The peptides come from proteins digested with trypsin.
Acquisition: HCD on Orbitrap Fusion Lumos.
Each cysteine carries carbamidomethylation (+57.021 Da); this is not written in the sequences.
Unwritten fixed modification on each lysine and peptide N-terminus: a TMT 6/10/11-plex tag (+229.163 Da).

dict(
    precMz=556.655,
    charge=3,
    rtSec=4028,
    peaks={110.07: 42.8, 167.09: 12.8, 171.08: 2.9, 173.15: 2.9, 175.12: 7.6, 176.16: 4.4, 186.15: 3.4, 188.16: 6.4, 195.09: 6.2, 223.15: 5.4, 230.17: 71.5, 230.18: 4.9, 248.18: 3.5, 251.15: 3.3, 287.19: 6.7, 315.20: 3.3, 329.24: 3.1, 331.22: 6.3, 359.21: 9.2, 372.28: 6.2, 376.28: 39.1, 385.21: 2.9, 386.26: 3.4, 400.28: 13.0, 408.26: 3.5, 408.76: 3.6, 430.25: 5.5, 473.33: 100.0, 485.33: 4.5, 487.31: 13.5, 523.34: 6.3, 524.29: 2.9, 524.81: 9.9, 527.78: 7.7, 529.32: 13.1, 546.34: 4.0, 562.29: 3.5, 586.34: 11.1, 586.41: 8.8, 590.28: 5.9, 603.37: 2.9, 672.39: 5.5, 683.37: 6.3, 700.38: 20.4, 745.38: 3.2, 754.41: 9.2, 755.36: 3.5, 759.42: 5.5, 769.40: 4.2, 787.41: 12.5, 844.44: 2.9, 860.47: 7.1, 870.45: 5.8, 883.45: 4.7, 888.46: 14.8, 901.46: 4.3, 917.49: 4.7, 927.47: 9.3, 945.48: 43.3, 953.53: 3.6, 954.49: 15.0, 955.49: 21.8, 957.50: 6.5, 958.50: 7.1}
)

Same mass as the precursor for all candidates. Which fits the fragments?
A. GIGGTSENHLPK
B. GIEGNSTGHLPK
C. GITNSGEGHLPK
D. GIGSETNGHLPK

B, i.e. GIEGNSTGHLPK. Matching the b and y ions to the spectrum gives 6 for A, 11 for B, 8 for C and 7 for D.

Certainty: 99%
Peak assignments:
mz,ion
110.07,H immonium
167.09,internal GH-CO
195.09,internal GH
223.15,internal HL-CO
230.17,cleaved tag
251.15,internal HL
287.19,b1
372.28,a2
376.28,y1
400.28,b2
473.33,y2
529.32,b3
586.34,b4
586.41,y3
672.39,a5
700.38,b5
759.42,a6
769.40,b6-H2O
787.41,b6
860.47,a7
870.45,b7-H2O
888.46,b7
917.49,a8
927.47,b8-H2O
945.48,b8